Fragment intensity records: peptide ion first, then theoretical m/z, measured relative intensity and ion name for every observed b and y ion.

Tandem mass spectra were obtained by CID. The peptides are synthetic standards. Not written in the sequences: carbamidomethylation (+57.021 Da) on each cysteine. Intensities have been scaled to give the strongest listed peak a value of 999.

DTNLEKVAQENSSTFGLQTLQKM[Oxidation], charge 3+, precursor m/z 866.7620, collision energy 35
268.149/5 = y4^2+
294.148/196 = y2
331.125/25 = b3
351.177/10 = b6^2+
422.207/175 = y3
436.230/16 = b8^2+
439.244/57 = y7^2+
444.209/54 = b4
500.259/65 = b9^2+
535.291/158 = y4
541.289/72 = y9^2+
573.251/96 = b5
621.802/83 = b11^2+
635.329/83 = y11^2+
636.339/479 = y5
665.318/222 = b12^2+
678.845/107 = y12^2+
701.346/141 = b6
735.867/260 = y13^2+
759.358/244 = b14^2+
764.397/379 = y6
800.388/468 = y14^2+
800.415/468 = b7
832.892/190 = b15^2+
871.452/111 = b8
877.481/101 = y7
899.936/122 = y16^2+
917.945/214 = b17^2+
934.503/469 = y8
949.470/70 = y17^2+
981.974/179 = b18^2+
999.511/185 = b9
1013.517/70 = y18^2+
1032.498/360 = b19^2+
1078.039/62 = y19^2+
1081.571/395 = y9
1089.040/159 = b20^2+
1128.553/162 = b10
1134.581/105 = y20^2+
1153.069/999 = b21^2+
1182.619/147 = y10
1191.602/64 = y21^2+
1217.116/248 = b22^2+
1242.596/106 = b11
1269.651/55 = y11
1329.628/85 = b12
1356.683/82 = y12
1416.660/39 = b13
1470.726/14 = y13
1517.708/48 = b14
1599.768/8 = y14
1664.776/40 = b15
1798.864/5 = y16
1834.882/15 = b17

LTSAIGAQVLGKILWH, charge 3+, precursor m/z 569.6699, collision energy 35
171.582/1 = y2^2+
215.139/72 = b2
228.124/1 = y3^2+
302.171/3 = b3
342.156/18 = y2
348.713/3 = y5^2+
373.208/26 = b4
377.224/22 = y6^2+
433.766/11 = y7^2+
455.240/12 = y3
483.300/10 = y8^2+
486.292/62 = b5
543.314/27 = b6
547.329/7 = y9^2+
570.343/1 = b12^2+
582.848/25 = y10^2+
611.359/216 = y11^2+
614.351/5 = b7
626.885/3 = b13^2+
667.901/189 = y12^2+
683.427/12 = b14^2+
696.419/1 = y5
703.419/77 = y13^2+
742.409/4 = b8
746.935/999 = y14^2+
753.441/12 = y6
776.466/3 = b15^2+
841.478/4 = b9
866.525/5 = y7
954.562/8 = b10
965.593/2 = y8
1011.583/2 = b11
1093.652/1 = y9
1139.678/3 = b12
1252.762/1 = b13
1365.846/1 = b14

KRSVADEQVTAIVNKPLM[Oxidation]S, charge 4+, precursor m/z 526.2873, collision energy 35
181.452/2 = b5^3+
219.794/2 = b6^3+
236.156/4 = b4^2+
253.085/26 = y2
271.674/2 = b5^2+
285.203/8 = b2
296.162/7 = y5^2+
305.495/4 = b8^3+
329.188/35 = b6^2+
353.184/30 = y6^2+
366.169/54 = y3
372.200/55 = b10^3+
372.235/55 = b3
393.709/90 = b7^2+
395.879/56 = b11^3+
402.718/180 = y7^2+
433.574/333 = b12^3+
457.738/46 = b8^2+
459.260/108 = y8^2+
463.222/141 = y4
466.596/698 = b13^3+
471.304/24 = b4
504.611/73 = b14^3+
507.272/542 = b9^2+
542.341/20 = b5
547.309/258 = b15^3+
557.796/65 = b10^2+
591.317/72 = y5
593.315/638 = b11^2+
594.836/38 = y11^2+
617.355/305 = b17^3+
649.857/999 = b12^2+
657.368/30 = b6
666.366/449 = b18^3+
699.391/299 = b13^2+
705.360/472 = y6
723.387/27 = y13^2+
756.412/140 = b14^2+
786.410/70 = b7
804.428/174 = y7
816.419/5 = y15^2+
820.460/14 = b15^2+
909.469/1 = y17^2+
914.469/3 = b8
917.512/21 = y8
925.528/2 = b17^2+
988.550/5 = y9
1013.537/1 = b9
1089.597/1 = y10
1114.585/1 = b10
1188.666/1 = y11

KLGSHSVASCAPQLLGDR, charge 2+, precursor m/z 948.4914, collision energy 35
299.208/19 = b3
347.167/90 = y3
386.240/31 = b4
434.238/36 = b9^2+
460.251/182 = y4
514.253/51 = b10^2+
515.261/16 = y9^2+
523.299/90 = b5
549.772/5 = b11^2+
573.336/190 = y5
594.296/19 = y11^2+
598.298/23 = b12^2+
610.331/79 = b6
662.327/54 = b13^2+
687.346/65 = y13^2+
701.394/71 = y6
709.399/204 = b7
718.869/123 = b14^2+
755.875/47 = y14^2+
775.411/65 = b15^2+
780.436/254 = b8
798.447/623 = y7
799.391/200 = y15^2+
803.922/81 = b16^2+
827.902/204 = y16^2+
867.468/161 = b9
869.484/323 = y8
884.444/999 = y17^2+
1027.499/128 = b10
1029.515/187 = y9
1098.536/284 = b11
1116.547/561 = y10
1187.584/777 = y11
1195.589/99 = b12
1286.652/370 = y12
1323.647/110 = b13
1373.684/455 = y13
1436.731/86 = b14
1510.743/17 = y14
1549.816/90 = b15
1597.775/10 = y15
1606.837/22 = b16
1654.797/53 = y16
1721.864/190 = b17

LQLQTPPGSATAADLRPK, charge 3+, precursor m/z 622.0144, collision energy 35
242.150/113 = b2
244.166/2 = y2
257.179/9 = y4^2+
350.211/2 = y6^2+
355.234/47 = b3
385.730/12 = y7^2+
400.267/4 = y3
436.253/9 = y8^2+
483.293/42 = b4
513.351/37 = y4
515.288/9 = y10^2+
543.799/13 = y11^2+
584.340/87 = b5
592.325/30 = y12^2+
628.378/3 = y5
640.852/266 = y13^2+
681.393/9 = b6
691.375/326 = y14^2+
699.415/15 = y6
755.405/229 = y15^2+
770.452/19 = y7
778.446/4 = b7
810.939/18 = b16^2+
811.947/999 = y16^2+
835.467/3 = b8
859.465/11 = b17^2+
871.500/4 = y8
875.976/21 = y17^2+
922.499/2 = b9
942.537/3 = y9
993.536/2 = b10
1029.569/1 = y10
1086.590/2 = y11
1094.584/2 = b11
1280.696/2 = y13
1351.685/3 = b14
1509.802/1 = y15